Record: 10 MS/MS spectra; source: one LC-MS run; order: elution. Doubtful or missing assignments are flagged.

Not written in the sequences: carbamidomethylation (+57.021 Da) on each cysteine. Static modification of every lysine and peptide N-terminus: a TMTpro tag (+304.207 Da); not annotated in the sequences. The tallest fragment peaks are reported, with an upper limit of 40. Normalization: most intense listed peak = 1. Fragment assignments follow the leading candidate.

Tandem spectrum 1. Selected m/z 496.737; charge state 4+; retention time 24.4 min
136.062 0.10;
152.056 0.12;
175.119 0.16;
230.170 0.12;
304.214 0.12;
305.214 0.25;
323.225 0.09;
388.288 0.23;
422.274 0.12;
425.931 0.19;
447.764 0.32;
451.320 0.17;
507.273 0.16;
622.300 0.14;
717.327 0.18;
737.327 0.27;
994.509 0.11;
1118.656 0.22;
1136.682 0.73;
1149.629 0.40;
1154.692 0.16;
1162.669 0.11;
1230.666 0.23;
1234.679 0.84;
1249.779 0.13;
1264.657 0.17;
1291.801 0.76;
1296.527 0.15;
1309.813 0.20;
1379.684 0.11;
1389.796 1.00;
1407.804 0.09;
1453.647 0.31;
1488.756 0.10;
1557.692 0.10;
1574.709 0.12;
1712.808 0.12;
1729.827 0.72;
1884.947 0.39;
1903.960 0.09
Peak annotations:
451.320: y1
304.214: y2 2+
507.273: b2
622.300: b3
737.327: b4
1149.629: y7-H3PO4
1264.657: y8-H3PO4
1379.684: y9-H3PO4
305.214: whole tag
Sequence: SDDDDRS(ph)SDRK
Certainty: 0.55
Alternatives: SDDDDRSS(ph)DRK [0.40]

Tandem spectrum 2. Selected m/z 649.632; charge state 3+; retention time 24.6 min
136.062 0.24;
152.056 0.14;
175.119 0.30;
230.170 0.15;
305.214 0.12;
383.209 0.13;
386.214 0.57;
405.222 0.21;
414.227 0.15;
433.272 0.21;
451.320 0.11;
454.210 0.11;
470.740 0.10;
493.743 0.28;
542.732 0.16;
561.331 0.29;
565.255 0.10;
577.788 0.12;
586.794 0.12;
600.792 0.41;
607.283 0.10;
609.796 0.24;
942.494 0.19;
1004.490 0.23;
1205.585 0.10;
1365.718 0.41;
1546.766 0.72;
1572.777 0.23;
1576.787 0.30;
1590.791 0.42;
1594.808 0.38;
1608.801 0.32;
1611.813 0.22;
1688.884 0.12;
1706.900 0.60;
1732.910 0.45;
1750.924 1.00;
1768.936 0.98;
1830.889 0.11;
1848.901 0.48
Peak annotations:
175.119: y1
386.214: y3
454.210: y7 2+
433.272: b1
561.331: b2
405.222: y7-H3PO4 2+
942.494: b6-H3PO4
305.214: whole tag
Sequence: QQPSQS(ph)PRTS(ph)PNR
Certainty: 0.65
Alternatives: QQPS(ph)QSPRTS(ph)PNR [0.15]; QQPSQS(ph)PRT(ph)SPNR [0.05]

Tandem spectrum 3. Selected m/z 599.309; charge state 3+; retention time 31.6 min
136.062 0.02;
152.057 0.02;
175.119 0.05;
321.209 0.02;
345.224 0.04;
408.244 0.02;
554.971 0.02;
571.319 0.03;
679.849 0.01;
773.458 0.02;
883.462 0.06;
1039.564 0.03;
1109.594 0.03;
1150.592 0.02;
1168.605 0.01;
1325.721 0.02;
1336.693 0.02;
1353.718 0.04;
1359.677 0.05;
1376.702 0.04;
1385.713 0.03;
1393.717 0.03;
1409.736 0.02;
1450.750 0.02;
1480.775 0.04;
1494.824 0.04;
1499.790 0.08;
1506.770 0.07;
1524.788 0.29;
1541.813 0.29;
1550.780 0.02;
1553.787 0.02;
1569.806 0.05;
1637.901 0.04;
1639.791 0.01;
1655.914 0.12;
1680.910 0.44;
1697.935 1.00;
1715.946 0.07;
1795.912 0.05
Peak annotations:
175.119: y1
345.224: y3
571.319: y5
883.462: y8
1039.564: y9
1168.605: y10
1150.592: y10-H2O
408.244: b4-H3PO4 2+
1353.718: b9-H3PO4
1795.912: prec
Sequence: S(ph)RERPSQPEGLR
Certainty: 0.90
Chemical formula: C65[13C]7H124N23[15N]2O26P
Theoretical neutral mass: 1794.9063 Da
Bonds covered: 6 of 11
Order not shown by the fragments: S1-R2, P5-Q7, P8-E9, G10-L11

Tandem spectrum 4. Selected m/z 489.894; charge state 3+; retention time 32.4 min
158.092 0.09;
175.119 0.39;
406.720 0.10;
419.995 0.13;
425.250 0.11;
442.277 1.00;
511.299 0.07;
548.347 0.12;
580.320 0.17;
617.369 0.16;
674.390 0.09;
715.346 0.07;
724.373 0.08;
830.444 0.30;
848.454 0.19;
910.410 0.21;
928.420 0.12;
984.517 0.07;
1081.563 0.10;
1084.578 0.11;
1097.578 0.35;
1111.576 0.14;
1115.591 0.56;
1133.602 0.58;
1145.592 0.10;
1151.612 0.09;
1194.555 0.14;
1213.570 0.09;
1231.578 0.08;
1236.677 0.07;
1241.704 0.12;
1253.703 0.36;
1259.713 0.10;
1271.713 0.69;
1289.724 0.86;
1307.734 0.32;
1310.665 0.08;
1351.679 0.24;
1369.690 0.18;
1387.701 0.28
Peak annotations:
175.119: y1
442.277: y4
548.347: b2
715.346: b3
158.092: y1-NH3
425.250: y4-NH3
511.299: y5-H3PO4
617.369: b3-H3PO4
674.390: b4-H3PO4
928.420: b6-H3PO4
Sequence: SRS(ph)GSS(ph)PGLR
Certainty: 0.70
Alternatives: SRSGS(ph)S(ph)PGLR [0.15]; S(ph)RSGSS(ph)PGLR [0.05]

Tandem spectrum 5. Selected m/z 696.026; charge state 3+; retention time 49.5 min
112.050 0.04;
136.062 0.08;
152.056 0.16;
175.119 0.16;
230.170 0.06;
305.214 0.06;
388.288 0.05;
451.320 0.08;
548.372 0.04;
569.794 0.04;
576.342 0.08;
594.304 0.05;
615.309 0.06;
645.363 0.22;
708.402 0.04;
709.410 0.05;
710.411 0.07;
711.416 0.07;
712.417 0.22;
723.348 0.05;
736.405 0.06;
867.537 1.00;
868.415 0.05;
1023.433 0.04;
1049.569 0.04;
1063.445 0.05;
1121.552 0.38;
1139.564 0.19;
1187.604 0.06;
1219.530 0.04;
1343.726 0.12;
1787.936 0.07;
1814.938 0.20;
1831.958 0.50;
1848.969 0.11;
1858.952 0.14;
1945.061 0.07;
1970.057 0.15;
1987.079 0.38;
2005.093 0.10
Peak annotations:
175.119: y1
867.537: y4
1343.726: y8
576.342: b2
1219.530: b7
645.363: b3-H3PO4
1121.552: b7-H3PO4
305.214: whole tag
Sequence: RDS(ph)PTYDPYKR
Certainty: 0.90
Chemical formula: C77[13C]14H143N20[15N]4O29P
Theoretical neutral mass: 2085.0542 Da
Bonds covered: 4 of 10
Order not shown by the fragments: R1-D2, P4-D7, P8-K10

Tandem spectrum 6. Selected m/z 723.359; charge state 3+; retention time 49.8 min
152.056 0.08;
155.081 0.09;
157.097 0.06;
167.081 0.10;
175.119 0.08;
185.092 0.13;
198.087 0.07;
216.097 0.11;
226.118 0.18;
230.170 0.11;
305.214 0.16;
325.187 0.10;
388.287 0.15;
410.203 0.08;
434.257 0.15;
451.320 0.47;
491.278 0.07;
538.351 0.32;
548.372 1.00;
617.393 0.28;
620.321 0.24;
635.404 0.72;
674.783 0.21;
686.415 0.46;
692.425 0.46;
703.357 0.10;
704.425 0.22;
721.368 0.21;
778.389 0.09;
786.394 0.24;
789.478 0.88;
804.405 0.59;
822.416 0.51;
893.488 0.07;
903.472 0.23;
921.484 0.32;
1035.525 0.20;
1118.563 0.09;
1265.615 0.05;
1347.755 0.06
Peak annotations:
451.320: y1
548.372: y2
635.404: y3
434.257: b1
491.278: b2
620.321: b3
721.368: b4
822.416: b5
921.484: b6
1035.525: b7
1265.615: b9
617.393: y3-H2O
704.425: y4-H3PO4
703.357: b4-H2O
804.405: b5-H2O
903.472: b6-H2O
1118.563: b8-H2O
893.488: a6
157.097: int SP-CO
167.081: int SP-H2O
185.092: int SP
198.087: int NT-H2O
216.097: int NT
305.214: whole tag
Sequence: EGETTVNTETS(ph)SPK
Certainty: 0.55
Alternatives: EGETTVNTETSS(ph)PK [0.35]; EGETTVNTET(ph)SSPK [0.05]

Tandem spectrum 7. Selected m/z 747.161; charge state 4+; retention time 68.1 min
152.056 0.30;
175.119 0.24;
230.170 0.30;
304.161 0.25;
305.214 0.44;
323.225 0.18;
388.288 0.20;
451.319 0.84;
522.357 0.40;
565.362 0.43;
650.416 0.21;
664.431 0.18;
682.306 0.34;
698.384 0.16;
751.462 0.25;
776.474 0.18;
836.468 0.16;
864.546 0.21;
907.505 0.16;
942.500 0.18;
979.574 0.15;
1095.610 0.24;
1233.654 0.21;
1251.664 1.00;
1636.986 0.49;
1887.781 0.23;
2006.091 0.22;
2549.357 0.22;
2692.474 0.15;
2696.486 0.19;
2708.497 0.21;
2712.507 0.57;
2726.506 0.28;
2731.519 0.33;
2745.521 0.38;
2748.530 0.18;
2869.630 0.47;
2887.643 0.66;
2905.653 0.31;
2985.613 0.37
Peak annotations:
451.319: y1
522.357: y2
650.416: y3
751.462: y4
864.546: y5
979.574: y6
1636.986: y9
1095.610: b7
1251.664: b9-H3PO4
2985.613: prec
305.214: whole tag
Sequence: RYPSSISSS(ph)PQKDLTQAK
Certainty: 0.75
Alternatives: RYPSSISS(ph)SPQKDLTQAK [0.10]

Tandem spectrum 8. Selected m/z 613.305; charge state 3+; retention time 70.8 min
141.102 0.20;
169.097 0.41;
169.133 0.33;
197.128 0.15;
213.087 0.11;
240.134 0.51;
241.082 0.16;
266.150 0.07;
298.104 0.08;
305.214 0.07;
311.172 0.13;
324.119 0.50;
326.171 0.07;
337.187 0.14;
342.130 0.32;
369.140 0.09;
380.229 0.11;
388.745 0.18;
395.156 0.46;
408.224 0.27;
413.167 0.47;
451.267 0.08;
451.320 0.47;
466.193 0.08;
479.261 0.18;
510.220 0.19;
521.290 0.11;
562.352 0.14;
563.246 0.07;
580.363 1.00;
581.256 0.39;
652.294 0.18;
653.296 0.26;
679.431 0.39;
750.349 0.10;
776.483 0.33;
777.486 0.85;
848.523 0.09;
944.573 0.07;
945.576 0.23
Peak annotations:
521.290: b2
305.214: whole tag
Sequence: DTPSS(ph)EGELLIHR
Certainty: 0.30
Alternatives: DTPS(ph)SEGELLIHR [0.25]; DT(ph)PSSEGELLIHR [0.05]

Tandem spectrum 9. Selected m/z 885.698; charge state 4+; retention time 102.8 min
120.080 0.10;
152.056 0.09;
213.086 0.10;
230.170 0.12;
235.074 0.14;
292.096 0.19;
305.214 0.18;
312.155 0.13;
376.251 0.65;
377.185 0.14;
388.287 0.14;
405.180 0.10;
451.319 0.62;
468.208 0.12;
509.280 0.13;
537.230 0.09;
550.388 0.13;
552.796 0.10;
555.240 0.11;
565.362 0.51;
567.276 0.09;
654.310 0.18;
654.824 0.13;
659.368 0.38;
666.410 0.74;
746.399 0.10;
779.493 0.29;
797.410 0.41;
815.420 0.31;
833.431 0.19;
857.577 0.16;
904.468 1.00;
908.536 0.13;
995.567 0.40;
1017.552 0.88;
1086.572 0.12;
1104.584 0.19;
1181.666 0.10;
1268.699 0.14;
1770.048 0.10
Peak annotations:
451.319: y1
565.362: y2
666.410: y3
779.493: y4
908.536: y5
995.567: y6
1181.666: y8
1268.699: y9
376.251: b1
659.368: b4
746.399: b5
833.431: b6
904.468: b7
1017.552: b8
1104.584: b9
815.420: b6-H2O
1086.572: b9-H2O
213.086: int PD
235.074: int SM(ox)
292.096: int SM(ox)G
312.155: int PDV
405.180: int ISM(ox)G
305.214: whole tag
Sequence: APGESSAISM(ox)GIVSVSS(ph)PDVSSVSELTNK
Certainty: 0.60
Alternatives: APGESSAISM(ox)GIVS(ph)VSSPDVSSVSELTNK [0.20]; APGESSAISM(ox)GIVSVS(ph)SPDVSSVSELTNK [0.15]

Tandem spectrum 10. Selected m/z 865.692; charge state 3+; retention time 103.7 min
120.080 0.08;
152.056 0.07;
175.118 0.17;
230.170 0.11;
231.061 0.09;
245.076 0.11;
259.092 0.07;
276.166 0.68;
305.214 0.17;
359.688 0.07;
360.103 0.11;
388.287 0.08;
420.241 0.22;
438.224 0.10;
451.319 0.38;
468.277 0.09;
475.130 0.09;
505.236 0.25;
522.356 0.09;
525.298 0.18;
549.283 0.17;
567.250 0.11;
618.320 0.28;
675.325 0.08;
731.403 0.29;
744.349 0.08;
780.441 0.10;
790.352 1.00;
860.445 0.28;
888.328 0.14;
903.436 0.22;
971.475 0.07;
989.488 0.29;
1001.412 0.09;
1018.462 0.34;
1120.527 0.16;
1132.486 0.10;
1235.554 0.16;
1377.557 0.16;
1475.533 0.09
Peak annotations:
175.118: y1
276.166: y2
505.236: y4
618.320: y5
731.403: y6
860.445: y7
989.488: y8
1120.527: y9
1235.554: y10
420.241: b1
549.283: b2
888.328: b5
1001.412: b6
1475.533: b10
971.475: y8-H2O
675.325: b4-H3PO4
790.352: b5-H3PO4
903.436: b6-H3PO4
1018.462: b7-H3PO4
1377.557: b10-H3PO4
231.061: int DD
245.076: int DE
259.092: int EE
360.103: int DDE
475.130: int DDED
305.214: whole tag
Sequence: DEGS(ph)DIDDEDMEELLNDTR
Certainty: 0.99
Chemical formula: C94[13C]7H161N24[15N]2O49PS
Theoretical neutral mass: 2594.0540 Da
Bonds covered: 13 of 18
Order not shown by the fragments: G3-D5, D7-E9, N16-D17

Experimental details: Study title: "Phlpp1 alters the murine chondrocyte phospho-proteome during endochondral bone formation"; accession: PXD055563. The biological material was derived from Mus musculus. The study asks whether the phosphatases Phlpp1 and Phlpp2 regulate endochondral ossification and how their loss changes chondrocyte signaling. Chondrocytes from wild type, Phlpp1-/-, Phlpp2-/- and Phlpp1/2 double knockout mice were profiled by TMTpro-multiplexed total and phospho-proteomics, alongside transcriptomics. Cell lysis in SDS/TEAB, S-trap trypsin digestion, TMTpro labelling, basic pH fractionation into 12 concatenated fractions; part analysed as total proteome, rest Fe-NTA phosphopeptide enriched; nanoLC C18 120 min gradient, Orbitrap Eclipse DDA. Conditions of this sample: material: chondrocytes; extract: phosphopeptide enriched (Fe-NTA); fraction: 07. The protease used was trypsin.